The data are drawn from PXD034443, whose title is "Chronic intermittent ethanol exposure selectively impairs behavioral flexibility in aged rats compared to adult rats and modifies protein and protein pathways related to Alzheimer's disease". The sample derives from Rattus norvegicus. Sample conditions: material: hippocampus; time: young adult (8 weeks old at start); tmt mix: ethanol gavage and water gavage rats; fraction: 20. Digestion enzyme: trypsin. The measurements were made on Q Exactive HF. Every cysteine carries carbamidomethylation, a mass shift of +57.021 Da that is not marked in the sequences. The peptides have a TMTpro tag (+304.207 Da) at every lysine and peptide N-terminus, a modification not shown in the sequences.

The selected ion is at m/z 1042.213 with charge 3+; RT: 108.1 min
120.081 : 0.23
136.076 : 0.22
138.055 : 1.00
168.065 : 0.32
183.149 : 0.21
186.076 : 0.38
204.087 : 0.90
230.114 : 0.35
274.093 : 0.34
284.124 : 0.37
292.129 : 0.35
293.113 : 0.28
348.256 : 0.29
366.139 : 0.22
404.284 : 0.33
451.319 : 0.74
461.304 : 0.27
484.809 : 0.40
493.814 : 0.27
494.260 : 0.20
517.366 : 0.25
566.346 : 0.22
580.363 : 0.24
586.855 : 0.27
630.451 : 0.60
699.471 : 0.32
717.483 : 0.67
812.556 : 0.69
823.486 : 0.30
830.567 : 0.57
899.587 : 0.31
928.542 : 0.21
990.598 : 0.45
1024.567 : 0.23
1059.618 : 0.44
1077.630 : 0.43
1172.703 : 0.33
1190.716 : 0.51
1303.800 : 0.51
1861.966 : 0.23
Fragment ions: b_1 404.284, b_2 517.366, b_3 630.451, b_4 717.483, b_5 830.567, b_6 990.598, b_7 1077.630, b_8 1190.716, b_9 1303.800, y_2-18 292.129, y_2-17 293.113, b_4-18 699.471, b_5-18 812.556, b_7-18 1059.618, b_8-18 1172.703, int TQ 230.114, int PAD 284.124, int PADPL 494.260, imm Y 136.076
Candidate sequences:
  VLLSICSLLTDCNPADPLVGSIATQY, 90%
Modifications: only the fixed ones | Elemental formula: C131[13C]7H227N31[15N]2O44S2 | Monoisotopic mass: 3123.6157 Da | Explained intensity: 51% | Bonds covered: 9 of 25 | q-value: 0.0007 | Measured neutral mass: 3123.617 Da | Termini: one end was not made by the enzyme | Residues whose order the peaks leave open: T10-Y26